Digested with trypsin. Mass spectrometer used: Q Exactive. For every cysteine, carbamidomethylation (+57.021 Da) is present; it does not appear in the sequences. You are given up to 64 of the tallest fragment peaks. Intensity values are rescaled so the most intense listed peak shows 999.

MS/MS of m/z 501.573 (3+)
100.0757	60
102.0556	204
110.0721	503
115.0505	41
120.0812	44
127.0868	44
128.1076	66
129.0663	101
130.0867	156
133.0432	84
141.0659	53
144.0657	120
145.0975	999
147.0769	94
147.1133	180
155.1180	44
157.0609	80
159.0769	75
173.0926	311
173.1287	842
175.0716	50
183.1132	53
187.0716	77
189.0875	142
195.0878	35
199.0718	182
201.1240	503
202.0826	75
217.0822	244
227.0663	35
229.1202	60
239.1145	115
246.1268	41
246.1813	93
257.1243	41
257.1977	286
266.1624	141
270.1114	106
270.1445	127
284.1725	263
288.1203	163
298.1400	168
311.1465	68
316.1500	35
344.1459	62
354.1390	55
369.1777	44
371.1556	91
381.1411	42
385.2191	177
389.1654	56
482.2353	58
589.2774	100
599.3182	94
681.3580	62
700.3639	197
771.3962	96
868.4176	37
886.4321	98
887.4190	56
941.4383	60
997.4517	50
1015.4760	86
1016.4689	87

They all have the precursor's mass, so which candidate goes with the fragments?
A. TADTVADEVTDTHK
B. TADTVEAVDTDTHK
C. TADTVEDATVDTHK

C, i.e. TADTVEDATVDTHK.

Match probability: 0.99
Peak identities: immonium E (102.0556), immonium H (110.0721), y1-NH3 (130.0867), a2 (145.0975), y1 (147.1133), AD-CO internal (159.0769), b2 (173.0926), TV-CO internal (173.1287), TV-H2O internal (183.1132), AD internal (187.0716), DT-CO internal (189.0875), DT-H2O internal (199.0718), TV internal (201.1240), DT internal (217.0822), VE internal (229.1202), TH internal (239.1145), y2-H2O (266.1624), b3-H2O (270.1114), y2 (284.1725), b3 (288.1203), DTV-H2O internal (298.1400), DTV internal (316.1500), VED internal (344.1459), DTH internal (354.1390), b4-H2O (371.1556), y3 (385.2191), b4 (389.1654), y4-H2O (482.2353), y5 (599.3182), y6 (700.3639), y7 (771.3962), y8-H2O (868.4176), y8 (886.4321), y9-H2O (997.4517), y9 (1015.4760)